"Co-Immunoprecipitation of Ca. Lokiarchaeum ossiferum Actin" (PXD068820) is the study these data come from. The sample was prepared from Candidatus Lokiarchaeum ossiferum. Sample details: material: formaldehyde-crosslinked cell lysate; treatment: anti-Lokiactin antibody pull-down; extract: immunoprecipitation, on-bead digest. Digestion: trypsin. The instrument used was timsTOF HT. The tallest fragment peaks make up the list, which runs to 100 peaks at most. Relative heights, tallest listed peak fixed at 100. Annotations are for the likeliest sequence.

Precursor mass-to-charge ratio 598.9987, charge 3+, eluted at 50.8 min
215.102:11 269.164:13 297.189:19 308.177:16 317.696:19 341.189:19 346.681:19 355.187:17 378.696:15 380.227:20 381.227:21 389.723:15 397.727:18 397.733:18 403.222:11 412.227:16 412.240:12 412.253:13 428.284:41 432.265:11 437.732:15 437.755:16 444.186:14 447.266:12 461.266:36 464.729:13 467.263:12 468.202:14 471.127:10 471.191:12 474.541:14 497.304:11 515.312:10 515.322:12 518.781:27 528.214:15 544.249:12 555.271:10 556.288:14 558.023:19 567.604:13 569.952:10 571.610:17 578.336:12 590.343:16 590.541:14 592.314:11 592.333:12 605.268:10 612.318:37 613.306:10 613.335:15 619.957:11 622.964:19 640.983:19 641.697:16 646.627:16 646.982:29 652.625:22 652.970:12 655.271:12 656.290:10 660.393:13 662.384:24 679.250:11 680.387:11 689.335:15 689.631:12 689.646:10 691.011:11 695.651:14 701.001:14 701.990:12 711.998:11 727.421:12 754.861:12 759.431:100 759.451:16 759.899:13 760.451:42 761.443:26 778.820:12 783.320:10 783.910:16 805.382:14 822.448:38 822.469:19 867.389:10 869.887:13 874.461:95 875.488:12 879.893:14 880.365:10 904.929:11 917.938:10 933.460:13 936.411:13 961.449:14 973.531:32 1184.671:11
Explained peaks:
| m/z | ion |
|---|---|
| 428.284 | y4 |
| 515.322 | y5 +S |
| 662.384 | y6 +F |
| 759.431 | y7 +P |
| 380.227 | y7^2 |
| 874.461 | y8 +D |
| 437.732 | y8^2 |
| 973.531 | y9 +V |
| 592.333 | y11^2 +PI |
| 297.189 | b3 +PAK |
| 612.318 | b6 +PSM |
| 355.187 | b7^2 +P |
| 822.448 | b8 +I |
| 461.266 | b9^2 +V |
| 518.781 | b10^2 +D |
| 497.304 | y5-18 |
| 346.681 | b7-17^2 |
| 403.222 | b8-17^2 |
| 759.899 | b15-17^2 |
| 613.335 | int. PFSPAL |
Suggested sequence: PAKPSMPIVDPFSPALK, probability 99%
Formula: C84H135N19O22S; Theoretical neutral mass: 1793.9750 Da; Mass error: -0.4 ppm; Explained intensity: 34%; Cleavages seen: 9 of 16; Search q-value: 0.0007; Taxon: Candidatus Lokiarchaeum